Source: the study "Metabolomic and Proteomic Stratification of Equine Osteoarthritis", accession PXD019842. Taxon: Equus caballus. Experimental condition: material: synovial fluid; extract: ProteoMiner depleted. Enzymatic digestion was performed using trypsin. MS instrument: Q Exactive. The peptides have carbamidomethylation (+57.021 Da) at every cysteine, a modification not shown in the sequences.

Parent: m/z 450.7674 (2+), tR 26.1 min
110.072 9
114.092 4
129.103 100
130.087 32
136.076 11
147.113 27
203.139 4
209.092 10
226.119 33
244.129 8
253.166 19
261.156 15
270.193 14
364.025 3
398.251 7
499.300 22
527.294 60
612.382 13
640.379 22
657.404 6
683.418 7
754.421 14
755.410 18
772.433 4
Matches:
* LRQELNK [99%]
Theoretical neutral mass: 899.5189 Da; Precursor mass error: +1.5 ppm; Share of listed intensity explained: 77%; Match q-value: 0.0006; Protein match: Apolipoprotein A-I (APOA1, A0A9L0RR06); Residues: 105-111; Neutral mass: 899.520 Da; Termini: one end was not made by the enzyme; Order not shown by the fragments: L1-R2
Assignments: {"y1-H2O": 129.103, "y1-NH3": 130.087, "y1": 147.113, "y2-NH3": 244.129, "b2-NH3": 253.166, "y2": 261.156, "b2": 270.193, "b3": 398.251, "a4": 499.300, "b4": 527.294, "a5": 612.382, "b5": 640.379, "b6": 754.421}